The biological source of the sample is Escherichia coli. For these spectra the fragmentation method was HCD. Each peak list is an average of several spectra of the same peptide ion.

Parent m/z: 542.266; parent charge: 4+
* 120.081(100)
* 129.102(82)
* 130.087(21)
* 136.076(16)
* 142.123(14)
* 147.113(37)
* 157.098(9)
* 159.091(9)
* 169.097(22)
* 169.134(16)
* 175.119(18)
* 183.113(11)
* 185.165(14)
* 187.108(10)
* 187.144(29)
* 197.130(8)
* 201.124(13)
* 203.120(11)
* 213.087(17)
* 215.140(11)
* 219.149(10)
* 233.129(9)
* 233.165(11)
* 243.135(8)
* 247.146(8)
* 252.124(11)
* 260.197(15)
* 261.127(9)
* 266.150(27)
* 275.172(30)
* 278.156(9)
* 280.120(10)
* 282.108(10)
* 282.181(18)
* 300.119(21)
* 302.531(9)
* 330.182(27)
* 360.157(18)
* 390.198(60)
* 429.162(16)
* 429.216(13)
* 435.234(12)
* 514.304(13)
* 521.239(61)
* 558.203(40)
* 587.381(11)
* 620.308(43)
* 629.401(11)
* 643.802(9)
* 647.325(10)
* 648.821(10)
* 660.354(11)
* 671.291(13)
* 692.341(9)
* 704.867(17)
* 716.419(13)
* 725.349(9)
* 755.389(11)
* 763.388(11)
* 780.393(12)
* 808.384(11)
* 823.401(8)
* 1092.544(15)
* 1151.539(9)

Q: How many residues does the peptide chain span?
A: The peptide is 20 residues long.

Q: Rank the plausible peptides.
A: PSDEELAGFKPDFIVMN(deam)GAK
Probability correct: 0.99

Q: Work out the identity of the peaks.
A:
- 120.081: imm. F
- 129.102: y1-H2O
- 130.087: y1-NH3
- 147.113: y1
- 157.098: a2
- 201.124: y2-NH3
- 213.087: internal PD
- 215.140: internal EL-CO
- 243.135: internal EL
- 261.127: y5 2+
- 275.172: y3
- 282.108: b3-H2O
- 300.119: b3
- 360.157: internal PDF
- 390.198: y4
- 429.162: b4
- 521.239: y5
- 558.203: b5
- 620.308: y6
- 643.802: b12 2+
- 671.291: b6
- 823.401: b15 2+
- 1092.544: y10